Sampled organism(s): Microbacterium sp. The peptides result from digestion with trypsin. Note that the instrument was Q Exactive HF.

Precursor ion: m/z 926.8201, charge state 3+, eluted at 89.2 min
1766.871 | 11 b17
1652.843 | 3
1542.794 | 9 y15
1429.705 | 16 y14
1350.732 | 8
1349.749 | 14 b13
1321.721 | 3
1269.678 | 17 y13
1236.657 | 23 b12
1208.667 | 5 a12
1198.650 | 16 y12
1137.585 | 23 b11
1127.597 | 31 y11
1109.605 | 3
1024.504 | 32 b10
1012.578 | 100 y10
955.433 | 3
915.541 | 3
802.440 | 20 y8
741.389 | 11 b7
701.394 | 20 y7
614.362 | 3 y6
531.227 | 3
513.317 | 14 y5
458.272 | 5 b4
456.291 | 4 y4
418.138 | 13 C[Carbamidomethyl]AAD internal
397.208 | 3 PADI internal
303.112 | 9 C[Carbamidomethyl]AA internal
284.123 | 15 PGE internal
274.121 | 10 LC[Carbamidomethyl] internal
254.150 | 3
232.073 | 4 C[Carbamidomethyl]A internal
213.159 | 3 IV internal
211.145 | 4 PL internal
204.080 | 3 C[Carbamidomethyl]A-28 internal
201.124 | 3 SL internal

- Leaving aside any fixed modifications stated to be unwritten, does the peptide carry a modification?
  Yes. Modification entry: carbamidomethylation on C14.

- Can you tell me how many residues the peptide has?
  Residue count: 27.

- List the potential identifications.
  TSLRPGEPADIVLC[Carbamidomethyl]AADPLTSTGPALR (0.99)